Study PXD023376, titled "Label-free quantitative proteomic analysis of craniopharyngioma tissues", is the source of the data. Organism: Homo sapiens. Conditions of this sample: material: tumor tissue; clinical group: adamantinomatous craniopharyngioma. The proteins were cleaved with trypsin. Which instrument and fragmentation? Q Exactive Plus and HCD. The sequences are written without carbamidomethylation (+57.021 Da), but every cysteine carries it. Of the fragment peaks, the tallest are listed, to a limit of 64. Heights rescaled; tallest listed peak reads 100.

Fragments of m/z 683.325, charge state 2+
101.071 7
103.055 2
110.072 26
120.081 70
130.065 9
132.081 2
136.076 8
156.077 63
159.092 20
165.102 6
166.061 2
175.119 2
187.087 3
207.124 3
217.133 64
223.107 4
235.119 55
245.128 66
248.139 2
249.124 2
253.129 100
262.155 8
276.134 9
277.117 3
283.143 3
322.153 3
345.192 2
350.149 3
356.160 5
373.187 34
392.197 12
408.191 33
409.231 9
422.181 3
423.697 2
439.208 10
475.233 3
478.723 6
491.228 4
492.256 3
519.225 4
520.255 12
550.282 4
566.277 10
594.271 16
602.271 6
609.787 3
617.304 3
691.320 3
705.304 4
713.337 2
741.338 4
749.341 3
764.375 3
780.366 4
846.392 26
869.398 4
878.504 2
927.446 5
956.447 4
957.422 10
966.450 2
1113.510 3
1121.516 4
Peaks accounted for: y1 at 156.077 | y2 at 253.129 | y3 at 439.208 | y4 at 602.271 | y5 at 749.341 | y6 at 846.392 | y6++ at 423.697 | y8 at 1121.516 | y9++ at 609.787 | b2 at 245.128 | b3 at 392.197 | b4 at 520.255 | b5 at 617.304 | b6 at 764.375 | b7 at 927.446 | b8 at 1113.510 | y2-H2O at 235.119 | y7-NH3 at 957.422 | a2 at 217.133 | a4 at 492.256 | int(FQ-CO) at 248.139 | int(FQ) at 276.134 | int(YW-CO) at 322.153 | int(YW) at 350.149 | int(PFQ) at 373.187 | int(PFY) at 408.191 | int(PFYW) at 594.271 | int(PFYWP) at 691.320 | int(PFQPFY) at 780.366 | Imm-Q at 101.071 | Imm-H at 110.072 | Imm-F at 120.081 | Imm-Y at 136.076 | Imm-W at 159.092
Call: FPFQPFYWPH
ID confidence: 0.99
Modified residues: none
Matched intensity: 85%
Bonds covered: 9 of 9
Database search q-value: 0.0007
Protein's organism: Homo sapiens
Termini: one end was not made by the enzyme
Stretches of unproven order: none